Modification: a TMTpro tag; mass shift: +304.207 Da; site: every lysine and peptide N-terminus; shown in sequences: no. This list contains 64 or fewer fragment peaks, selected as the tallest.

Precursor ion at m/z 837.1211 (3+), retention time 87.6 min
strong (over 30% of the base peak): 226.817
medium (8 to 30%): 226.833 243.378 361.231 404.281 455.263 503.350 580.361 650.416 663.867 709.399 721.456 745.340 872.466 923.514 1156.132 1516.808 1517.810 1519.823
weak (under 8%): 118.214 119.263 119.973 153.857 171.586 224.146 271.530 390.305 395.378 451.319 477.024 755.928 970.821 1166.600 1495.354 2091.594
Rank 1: VVFASDPYPPFIYEEK (99%)
Modified residues: only the fixed ones | Calculated monoisotopic mass: 2508.3438 Da | Mass error: -0.9 ppm | Share of listed intensity explained: 32% | Bond coverage: 10 of 15 | Protein: ABC transporter, periplasmic amino acid-binding protein (Bd2450, Q6MKE6) | Position in protein: 20-35 | Neutral mass: 2508.341 Da | Order taken from the database: S5-D6, P7-Y8, P9-I12
Matched peaks: 404.281 (b1); 451.319 (y1); 455.263 (internal PPFI); 503.350 (b2); 580.361 (y2); 650.416 (b3); 663.867 (y8++); 709.399 (y3); 721.456 (b4); 872.466 (y4); 923.514 (b6)

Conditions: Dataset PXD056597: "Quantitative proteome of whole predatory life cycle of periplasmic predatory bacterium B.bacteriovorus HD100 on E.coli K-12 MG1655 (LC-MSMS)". Sample from Bdellovibrio bacteriovorus HD100. Experimental condition: strain: HD100 and K-12 MG1655; material: cell pellet; genotype: wild type; medium: Ca/HEPES buffer. Proteins were proteolysed with trypsin. Instrument used: Orbitrap Fusion Lumos.